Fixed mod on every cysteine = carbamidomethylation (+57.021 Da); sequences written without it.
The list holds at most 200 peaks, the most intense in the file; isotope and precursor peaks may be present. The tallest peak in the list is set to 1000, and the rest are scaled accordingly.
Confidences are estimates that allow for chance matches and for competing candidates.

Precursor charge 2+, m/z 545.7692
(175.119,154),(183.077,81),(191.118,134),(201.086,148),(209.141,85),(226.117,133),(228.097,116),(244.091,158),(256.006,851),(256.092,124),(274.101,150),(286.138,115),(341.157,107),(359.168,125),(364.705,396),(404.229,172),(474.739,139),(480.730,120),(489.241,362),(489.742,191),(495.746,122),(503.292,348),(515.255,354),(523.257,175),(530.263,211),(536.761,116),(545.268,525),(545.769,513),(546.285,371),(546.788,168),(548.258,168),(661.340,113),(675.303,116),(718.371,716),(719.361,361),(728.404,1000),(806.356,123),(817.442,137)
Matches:
1. DGTVGIVCNR (almost certain)
Molecular formula: C43H75N15O16S | Error: +0.1 ppm | Intensity explained: 23% | Cleavages seen: 5 of 9 | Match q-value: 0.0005 | Species: Pseudomonas aeruginosa | Measured neutral mass: 1089.524 Da | Residues whose order the peaks leave open: D1-T3, V7-N9
What each peak is:
175.12 → y1+ +R
548.26 → y4+ +VCN
661.34 → y5+ +I
718.37 → y6+ +G
817.44 → y7+ +V
274.10 → b3+ +DGT
256.09 → b3-H2O+
536.76 → p-H2O++
545.77 → p++

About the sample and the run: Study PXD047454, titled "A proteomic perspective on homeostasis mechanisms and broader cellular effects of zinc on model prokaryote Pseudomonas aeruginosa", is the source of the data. The sample analysed here came from Pseudomonas aeruginosa PAO1. The proteins had been digested by trypsin. Spectrometer: Q Exactive.